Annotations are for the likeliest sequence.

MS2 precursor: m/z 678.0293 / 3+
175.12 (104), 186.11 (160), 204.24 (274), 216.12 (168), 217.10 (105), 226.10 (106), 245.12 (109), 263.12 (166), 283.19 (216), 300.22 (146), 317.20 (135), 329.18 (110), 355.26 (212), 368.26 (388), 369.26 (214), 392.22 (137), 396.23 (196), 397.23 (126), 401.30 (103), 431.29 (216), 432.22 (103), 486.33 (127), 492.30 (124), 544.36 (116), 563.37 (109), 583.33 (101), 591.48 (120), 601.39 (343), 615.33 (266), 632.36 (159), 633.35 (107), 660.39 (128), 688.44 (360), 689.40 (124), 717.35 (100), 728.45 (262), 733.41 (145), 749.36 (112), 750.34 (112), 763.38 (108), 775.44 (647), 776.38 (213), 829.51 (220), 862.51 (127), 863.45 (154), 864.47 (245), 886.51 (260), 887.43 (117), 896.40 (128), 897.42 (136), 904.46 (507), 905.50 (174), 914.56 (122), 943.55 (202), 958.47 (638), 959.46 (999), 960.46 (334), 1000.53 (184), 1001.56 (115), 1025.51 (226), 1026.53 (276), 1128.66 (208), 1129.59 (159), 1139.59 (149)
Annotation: 775.44 (y8) | 904.46 (y9) | 688.44 (y7) | 601.39 (y6) | 204.24 (y2) | 615.33 (b5) | 728.45 (b6) | 886.51 (b8) | 829.51 (b7) | 431.29 (y4) | 776.38 (y8 iso1) | 355.26 (b3) | 1128.66 (b11) | 943.55 (b9 or b19^2+) | 1000.53 (b10) | 905.50 (y9 iso1) | 216.12 (y4^2+) | 186.11 (y2-H2O) | 1129.59 (b11 iso1) | 300.22 (y3-NH3) | 317.20 (y3) | 486.33 (b4) | 689.40 (y7 iso1) | 544.36 (y5) | 1001.56 (b10 iso1) | 583.33 (y6-H2O)
Peptide: KLIMELTGGGQESSGLNLGK - near certain, 99%
Modifications: none; Mass error: -0.5 ppm; Matched intensity: 45%; Cleavages seen: 15 of 19; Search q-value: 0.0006; Organism: Homo sapiens; Neutral mass: 2031.066 Da; Cleavage: one end was not made by the enzyme

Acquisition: The sample was sourced from Homo sapiens. Recorded for this sample: material: skeletal muscle biopsy; clinical group: healthy (no neuromuscular disorder); extract: whole tissue protein lysate, tryptic digest. Digestion of the proteins employed trypsin. Recorded with HCD fragmentation (instrument: Orbitrap Fusion Lumos). MS2 resolution: low (0.5 m/z tolerance).